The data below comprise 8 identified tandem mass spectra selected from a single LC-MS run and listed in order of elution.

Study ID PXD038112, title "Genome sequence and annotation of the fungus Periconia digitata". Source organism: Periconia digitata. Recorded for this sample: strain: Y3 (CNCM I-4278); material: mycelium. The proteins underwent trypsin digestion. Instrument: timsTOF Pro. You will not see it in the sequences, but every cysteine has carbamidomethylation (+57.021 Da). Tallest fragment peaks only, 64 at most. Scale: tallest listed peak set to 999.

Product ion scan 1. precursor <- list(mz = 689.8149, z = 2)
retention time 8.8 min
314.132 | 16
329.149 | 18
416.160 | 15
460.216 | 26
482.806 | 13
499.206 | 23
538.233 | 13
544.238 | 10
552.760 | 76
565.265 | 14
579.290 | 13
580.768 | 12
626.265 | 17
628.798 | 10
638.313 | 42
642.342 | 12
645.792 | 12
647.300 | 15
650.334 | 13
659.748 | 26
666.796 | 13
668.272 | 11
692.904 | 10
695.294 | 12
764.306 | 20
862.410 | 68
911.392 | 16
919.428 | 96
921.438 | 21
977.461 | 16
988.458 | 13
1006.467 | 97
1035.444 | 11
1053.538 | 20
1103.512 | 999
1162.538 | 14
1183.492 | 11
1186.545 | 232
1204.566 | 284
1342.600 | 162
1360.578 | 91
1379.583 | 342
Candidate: SSTPSGPDATTTEK
Match confidence: secure
Modified residues: none
Theoretical neutral mass: 1377.6260 Da
Precursor error: -7.8 ppm
Explained intensity: 63%
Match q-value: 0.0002
Measured neutral mass: 1377.615 Da
Order not shown by the fragments: P7-D8, T10-K14
Assigned peaks:
579.290  y_5
650.334  y_6
862.410  y_8
919.428  y_9
460.216  y_9++
1006.467  y_10
1103.512  y_11
1204.566  y_12
988.458  y_10-H2O
1186.545  y_12-H2O
499.206  b_6-H2O

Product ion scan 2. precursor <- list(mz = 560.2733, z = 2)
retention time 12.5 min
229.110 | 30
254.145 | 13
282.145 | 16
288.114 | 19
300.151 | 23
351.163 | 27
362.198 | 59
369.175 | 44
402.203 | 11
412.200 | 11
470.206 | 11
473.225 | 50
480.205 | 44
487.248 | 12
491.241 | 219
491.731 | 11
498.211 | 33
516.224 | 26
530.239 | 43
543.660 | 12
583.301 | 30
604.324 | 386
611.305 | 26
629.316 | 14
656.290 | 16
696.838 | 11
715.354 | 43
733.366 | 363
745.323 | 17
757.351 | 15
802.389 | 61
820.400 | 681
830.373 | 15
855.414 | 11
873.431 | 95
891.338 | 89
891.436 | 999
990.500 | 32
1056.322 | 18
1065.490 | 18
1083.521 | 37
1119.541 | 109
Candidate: EVASEIEGSAK
Match confidence: secure
Modified residues: none
Theoretical neutral mass: 1118.5455 Da
Precursor error: -12.0 ppm
Explained intensity: 87%
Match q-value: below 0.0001
Measured neutral mass: 1118.532 Da
Order not shown by the fragments: G8-K11
Assigned peaks:
362.198  y_4
491.241  y_5
604.324  y_6
733.366  y_7
820.400  y_8
891.436  y_9
990.500  y_10
300.151  b_3
516.224  b_5
629.316  b_6
473.225  y_5-H2O
715.354  y_7-H2O
802.389  y_8-H2O
873.431  y_9-H2O
487.248  y_10-NH3++
282.145  b_3-H2O
369.175  b_4-H2O
498.211  b_5-H2O
611.305  b_6-H2O
1119.541  p
288.114  int. ASE

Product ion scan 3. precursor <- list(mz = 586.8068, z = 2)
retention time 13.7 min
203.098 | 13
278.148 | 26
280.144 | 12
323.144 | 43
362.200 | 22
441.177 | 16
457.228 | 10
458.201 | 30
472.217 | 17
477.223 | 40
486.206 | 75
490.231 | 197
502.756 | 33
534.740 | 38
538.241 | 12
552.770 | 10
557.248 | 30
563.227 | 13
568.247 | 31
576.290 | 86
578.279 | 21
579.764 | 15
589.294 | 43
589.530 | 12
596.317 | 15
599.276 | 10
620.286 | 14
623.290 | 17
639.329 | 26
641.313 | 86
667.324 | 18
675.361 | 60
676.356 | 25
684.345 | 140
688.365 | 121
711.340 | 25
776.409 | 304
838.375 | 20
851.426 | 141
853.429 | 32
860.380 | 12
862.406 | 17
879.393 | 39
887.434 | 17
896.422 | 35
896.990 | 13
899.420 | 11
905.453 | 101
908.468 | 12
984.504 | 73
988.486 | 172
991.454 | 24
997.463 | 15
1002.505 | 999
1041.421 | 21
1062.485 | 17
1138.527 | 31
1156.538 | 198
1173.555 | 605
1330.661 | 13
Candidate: AVPETVVDSQK
Match confidence: secure
Modified residues: none
Theoretical neutral mass: 1171.6085 Da
Precursor error: -8.0 ppm
Explained intensity: 42%
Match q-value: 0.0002
Measured neutral mass: 1171.599 Da
Order not shown by the fragments: A1-V2, S9-K11
Assigned peaks:
362.200  y_3
477.223  y_4
576.290  y_5
675.361  y_6
776.409  y_7
905.453  y_8
1002.505  y_9
280.144  y_5-NH3++
887.434  y_8-H2O
984.504  y_9-H2O
641.313  int. PETVVD

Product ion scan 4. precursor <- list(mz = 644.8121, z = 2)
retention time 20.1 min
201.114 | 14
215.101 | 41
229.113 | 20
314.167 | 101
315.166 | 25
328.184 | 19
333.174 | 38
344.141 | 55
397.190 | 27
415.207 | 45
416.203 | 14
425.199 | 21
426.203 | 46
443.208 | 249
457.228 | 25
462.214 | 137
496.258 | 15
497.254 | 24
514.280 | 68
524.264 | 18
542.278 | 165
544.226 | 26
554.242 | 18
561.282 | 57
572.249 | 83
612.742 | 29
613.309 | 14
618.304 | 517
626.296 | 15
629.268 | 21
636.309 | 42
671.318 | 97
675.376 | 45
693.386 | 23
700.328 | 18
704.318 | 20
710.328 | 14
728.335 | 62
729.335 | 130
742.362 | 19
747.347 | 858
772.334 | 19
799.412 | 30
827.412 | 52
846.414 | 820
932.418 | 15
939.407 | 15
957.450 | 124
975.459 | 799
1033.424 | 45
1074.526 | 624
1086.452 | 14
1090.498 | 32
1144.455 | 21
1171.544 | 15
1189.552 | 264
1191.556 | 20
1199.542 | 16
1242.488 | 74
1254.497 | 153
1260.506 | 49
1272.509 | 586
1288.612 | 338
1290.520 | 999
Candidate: VDVEVEGVEEGK
Match confidence: secure
Modified residues: none
Theoretical neutral mass: 1287.6194 Da
Precursor error: -7.6 ppm
Explained intensity: 69%
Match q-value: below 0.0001
Measured neutral mass: 1287.610 Da
Order not shown by the fragments: E10-K12
Assigned peaks:
333.174  y_3
462.214  y_4
561.282  y_5
618.304  y_6
747.347  y_7
846.414  y_8
975.459  y_9
1074.526  y_10
1189.552  y_11
215.101  b_2
314.167  b_3
443.208  b_4
542.278  b_5
671.318  b_6
728.335  b_7
827.412  b_8
315.166  y_3-H2O
729.335  y_7-H2O
957.450  y_9-H2O
1171.544  y_11-H2O
425.199  b_4-H2O
524.264  b_5-H2O
710.328  b_7-H2O
514.280  a_5
799.412  a_8
636.309  p-NH3++
1288.612  p
328.184  int. VEV
344.141  int. DVE
457.228  int. VEVE

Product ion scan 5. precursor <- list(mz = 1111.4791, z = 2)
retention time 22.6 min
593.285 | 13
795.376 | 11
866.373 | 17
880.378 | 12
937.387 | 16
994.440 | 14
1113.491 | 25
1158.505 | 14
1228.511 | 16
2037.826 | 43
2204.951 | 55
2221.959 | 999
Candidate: AIYLCDSGGQYQDGTTDTTR
Match confidence: probable
Modified residues: only the fixed ones
Theoretical neutral mass: 2220.9593 Da
Precursor error: -7.1 ppm
Explained intensity: 91%
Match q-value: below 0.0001
Measured neutral mass: 2220.944 Da
Order not shown by the fragments: A1-I2, Y3-G8, Q10-Y11, D13-T15, T16-R20
Assigned peaks:
593.285  y_5
866.373  y_8
994.440  y_9
2037.826  y_18
880.378  b_8
937.387  b_9
1228.511  b_11
2221.959  p

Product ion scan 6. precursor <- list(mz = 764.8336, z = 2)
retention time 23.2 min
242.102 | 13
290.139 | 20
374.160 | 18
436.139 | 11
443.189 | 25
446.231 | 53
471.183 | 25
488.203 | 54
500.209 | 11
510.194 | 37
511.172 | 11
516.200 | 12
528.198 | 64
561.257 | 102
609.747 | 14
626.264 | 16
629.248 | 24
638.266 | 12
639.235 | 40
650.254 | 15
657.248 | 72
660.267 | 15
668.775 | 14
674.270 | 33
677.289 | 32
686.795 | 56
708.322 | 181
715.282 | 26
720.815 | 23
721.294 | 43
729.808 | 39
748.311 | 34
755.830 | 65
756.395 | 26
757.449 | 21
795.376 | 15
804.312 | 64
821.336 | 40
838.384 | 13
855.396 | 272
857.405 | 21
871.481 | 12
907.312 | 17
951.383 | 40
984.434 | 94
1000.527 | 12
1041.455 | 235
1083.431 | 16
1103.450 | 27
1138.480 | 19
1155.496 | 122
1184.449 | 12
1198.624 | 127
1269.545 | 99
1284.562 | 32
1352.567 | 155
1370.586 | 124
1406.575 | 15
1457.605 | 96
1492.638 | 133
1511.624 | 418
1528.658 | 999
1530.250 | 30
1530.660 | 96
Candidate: ASTNNGEFFDGVDR
Match confidence: secure
Modified residues: none
Theoretical neutral mass: 1527.6590 Da
Precursor error: -4.2 ppm
Explained intensity: 67%
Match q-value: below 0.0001
Measured neutral mass: 1527.653 Da
Order not shown by the fragments: G11-V12, D13-R14
Assigned peaks:
290.139  y_2
446.231  y_4
561.257  y_5
708.322  y_6
855.396  y_7
984.434  y_8
1041.455  y_9
1155.496  y_10
1269.545  y_11
1370.586  y_12
1457.605  y_13
374.160  b_4
488.203  b_5
674.270  b_7
821.336  b_8
1083.431  b_10
1138.480  y_10-NH3
626.264  y_11-H2O++
1352.567  y_12-H2O
677.289  y_12-NH3++
471.183  b_5-NH3
528.198  b_6-NH3
657.248  b_7-NH3
804.312  b_8-NH3
951.383  b_9-NH3
755.830  p-H2O++
1528.658  p

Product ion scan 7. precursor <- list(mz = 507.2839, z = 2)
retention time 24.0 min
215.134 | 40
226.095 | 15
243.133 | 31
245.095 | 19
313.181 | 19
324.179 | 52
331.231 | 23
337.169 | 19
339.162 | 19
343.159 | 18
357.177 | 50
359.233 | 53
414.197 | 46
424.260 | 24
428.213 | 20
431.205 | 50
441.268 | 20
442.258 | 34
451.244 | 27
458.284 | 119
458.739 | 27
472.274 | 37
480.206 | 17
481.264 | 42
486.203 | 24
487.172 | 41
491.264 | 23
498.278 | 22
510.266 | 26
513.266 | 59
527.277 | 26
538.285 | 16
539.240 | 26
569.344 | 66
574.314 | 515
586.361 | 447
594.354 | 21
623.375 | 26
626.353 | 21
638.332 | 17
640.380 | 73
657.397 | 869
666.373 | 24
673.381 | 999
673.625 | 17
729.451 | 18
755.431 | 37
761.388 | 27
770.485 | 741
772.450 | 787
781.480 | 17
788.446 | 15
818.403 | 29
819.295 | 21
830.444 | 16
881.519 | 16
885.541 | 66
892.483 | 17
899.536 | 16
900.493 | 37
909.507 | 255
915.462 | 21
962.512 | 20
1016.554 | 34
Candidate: NELAQVLAR
Match confidence: probable
Modified residues: none
Theoretical neutral mass: 1012.5665 Da
Precursor error: -13.1 ppm
Explained intensity: 38%
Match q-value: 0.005
Measured neutral mass: 1012.553 Da
Order not shown by the fragments: Q5-V6, L7-R9
Assigned peaks:
359.233  y_3
586.361  y_5
657.397  y_6
770.485  y_7
899.536  y_8
357.177  b_3
428.213  b_4
569.344  y_5-NH3
640.380  y_6-NH3
881.519  y_8-H2O
441.268  y_8-H2O++
339.162  b_3-H2O
539.240  b_5-NH3
498.278  p-H2O++

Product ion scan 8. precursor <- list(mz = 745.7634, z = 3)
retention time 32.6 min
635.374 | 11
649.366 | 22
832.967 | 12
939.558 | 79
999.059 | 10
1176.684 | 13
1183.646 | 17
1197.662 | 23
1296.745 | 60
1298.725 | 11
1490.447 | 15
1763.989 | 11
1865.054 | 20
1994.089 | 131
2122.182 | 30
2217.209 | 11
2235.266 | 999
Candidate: LKETVINYVHVPLQLVGQGK
Match confidence: probable
Modified residues: none
Theoretical neutral mass: 2234.2787 Da
Precursor error: -4.6 ppm
Explained intensity: 93%
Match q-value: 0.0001
Measured neutral mass: 2234.268 Da
Order not shown by the fragments: I6-H10, P12-K20
Assigned peaks:
939.558  y_9
832.967  y_15++
1763.989  y_16
1865.054  y_17
1994.089  y_18
2122.182  y_19
1197.662  b_10
1296.745  b_11
2235.266  p